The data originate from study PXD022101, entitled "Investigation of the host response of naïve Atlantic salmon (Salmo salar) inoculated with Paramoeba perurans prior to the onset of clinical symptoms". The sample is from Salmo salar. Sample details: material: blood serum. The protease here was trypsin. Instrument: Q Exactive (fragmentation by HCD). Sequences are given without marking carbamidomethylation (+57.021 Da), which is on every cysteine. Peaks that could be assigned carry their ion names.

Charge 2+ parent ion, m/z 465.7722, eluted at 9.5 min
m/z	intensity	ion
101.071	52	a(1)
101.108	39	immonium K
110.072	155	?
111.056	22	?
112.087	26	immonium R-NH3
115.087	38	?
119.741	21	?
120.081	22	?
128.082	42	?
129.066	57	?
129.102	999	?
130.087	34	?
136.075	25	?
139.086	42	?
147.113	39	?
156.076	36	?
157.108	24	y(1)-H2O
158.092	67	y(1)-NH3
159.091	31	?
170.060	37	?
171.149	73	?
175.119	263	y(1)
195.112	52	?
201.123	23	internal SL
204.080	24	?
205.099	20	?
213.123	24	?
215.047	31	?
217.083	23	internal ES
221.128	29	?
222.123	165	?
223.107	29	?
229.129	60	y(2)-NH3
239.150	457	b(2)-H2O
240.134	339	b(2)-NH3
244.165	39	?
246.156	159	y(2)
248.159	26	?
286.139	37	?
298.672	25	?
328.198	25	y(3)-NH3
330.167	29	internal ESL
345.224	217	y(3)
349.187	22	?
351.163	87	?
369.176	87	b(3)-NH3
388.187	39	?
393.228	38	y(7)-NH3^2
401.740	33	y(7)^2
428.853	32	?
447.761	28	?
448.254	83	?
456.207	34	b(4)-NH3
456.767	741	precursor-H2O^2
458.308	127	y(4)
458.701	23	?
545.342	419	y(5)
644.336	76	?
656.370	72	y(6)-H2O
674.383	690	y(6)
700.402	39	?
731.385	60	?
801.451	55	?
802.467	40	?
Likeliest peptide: QKESLVAR
Conf.: almost certain
PTMs: none; Formula: C39H71N13O13; Calculated mass: 929.5294 Da; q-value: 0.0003; Observed mass: 929.530 Da; Order not fixed by the main ion series: none